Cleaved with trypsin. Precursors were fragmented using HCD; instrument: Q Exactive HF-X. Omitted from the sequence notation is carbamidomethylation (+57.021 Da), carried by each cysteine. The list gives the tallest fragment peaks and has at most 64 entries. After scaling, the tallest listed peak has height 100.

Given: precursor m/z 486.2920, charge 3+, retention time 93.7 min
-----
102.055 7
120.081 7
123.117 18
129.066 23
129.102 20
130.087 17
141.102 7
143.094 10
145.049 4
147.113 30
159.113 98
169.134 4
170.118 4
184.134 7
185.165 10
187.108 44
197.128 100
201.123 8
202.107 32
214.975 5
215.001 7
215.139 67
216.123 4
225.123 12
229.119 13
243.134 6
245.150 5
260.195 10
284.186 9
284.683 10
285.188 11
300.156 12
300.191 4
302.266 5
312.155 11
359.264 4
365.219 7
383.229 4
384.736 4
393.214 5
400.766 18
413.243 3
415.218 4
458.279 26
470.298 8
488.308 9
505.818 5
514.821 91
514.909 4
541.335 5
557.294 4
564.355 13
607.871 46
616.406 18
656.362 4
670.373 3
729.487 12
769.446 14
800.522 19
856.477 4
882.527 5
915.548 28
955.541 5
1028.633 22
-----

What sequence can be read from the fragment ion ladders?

The neutral mass is 1455.854 Da for the 3+ precursor at m/z 486.2920.

y ladder, read from the C-terminal end, beginning with water plus a proton (19.018):
y1 147.113: +128.095 = K
y2 260.195: +113.082 = L/I
y3 359.264: +99.069 = V
y4 488.308: +129.044 = E
y5 616.406: +128.098 = K
y6 729.487: +113.081 = L/I
y7 800.522: +71.035 = A
y8 915.548: +115.026 = D
y9 1028.633: +113.085 = L/I
What remains between the final y ion and the whole peptide (MH+)? 428.23 = an unresolved gap

These steps get as far as <gap 428.23>LDALKEVLK, leaving the gaps open. I and L are not distinguished.

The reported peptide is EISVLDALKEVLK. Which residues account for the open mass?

428.23 = EISV (calculated 428.227)
Total: 1455.855 Da calculated, 1455.854 Da from the precursor.

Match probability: 99%
Labelled peaks: 159.113 int SV-CO | 514.821 y9++ | 215.139 a2+ | 607.871 y11++ | 187.108 int SV | 147.113 y1+ | 915.548 y8+ | 458.279 y8++ | 1028.633 y9+ | 129.102 y1-H2O+ | 800.522 y7+ | 616.406 y5+ | 400.766 y7++ | 130.087 y1-NH3+ | 229.119 int LD | 564.355 y10++ | 225.123 b2-H2O+ | 300.156 int LDA | 729.487 y6+ | 312.155 b3-H2O+ | 260.195 y2+ | 488.308 y4+ | 201.123 int IS | 470.298 y4-H2O+ | 102.055 a1+ | 243.134 b2+ | 505.818 y9-H2O++ | 359.264 y3+ | 415.218 int SVLD | 300.191 y5-NH3++ | 413.243 int LDAL